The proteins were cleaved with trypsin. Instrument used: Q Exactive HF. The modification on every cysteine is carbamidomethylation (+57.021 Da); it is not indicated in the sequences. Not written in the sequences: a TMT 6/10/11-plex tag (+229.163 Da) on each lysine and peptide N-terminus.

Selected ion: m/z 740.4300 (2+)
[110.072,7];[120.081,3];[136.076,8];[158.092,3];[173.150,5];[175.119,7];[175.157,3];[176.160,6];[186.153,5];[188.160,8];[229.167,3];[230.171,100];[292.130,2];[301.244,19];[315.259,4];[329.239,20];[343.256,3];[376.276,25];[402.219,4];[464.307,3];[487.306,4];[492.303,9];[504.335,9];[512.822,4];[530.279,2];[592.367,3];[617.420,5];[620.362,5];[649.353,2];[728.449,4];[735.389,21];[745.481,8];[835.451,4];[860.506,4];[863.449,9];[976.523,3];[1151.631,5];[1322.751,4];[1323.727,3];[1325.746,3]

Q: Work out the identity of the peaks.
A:
mz,ion
376.276,y1 +K
504.335,y2 +Q
617.420,y3 +L
745.481,y4 +Q
860.506,y5 +D
1151.631,y7 +YQ
329.239,b1 +V
492.303,b2 +Y
620.362,b3 +Q
735.389,b4 +D
863.449,b5 +Q
976.523,b6 +L
487.306,y2-NH3
728.449,y4-NH3
301.244,a1
464.307,a2
592.367,a3
835.451,a5
292.130,int(YQ)
136.076,imm Y
230.171,intact tag

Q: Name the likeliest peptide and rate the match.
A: VYQDQLQK 90%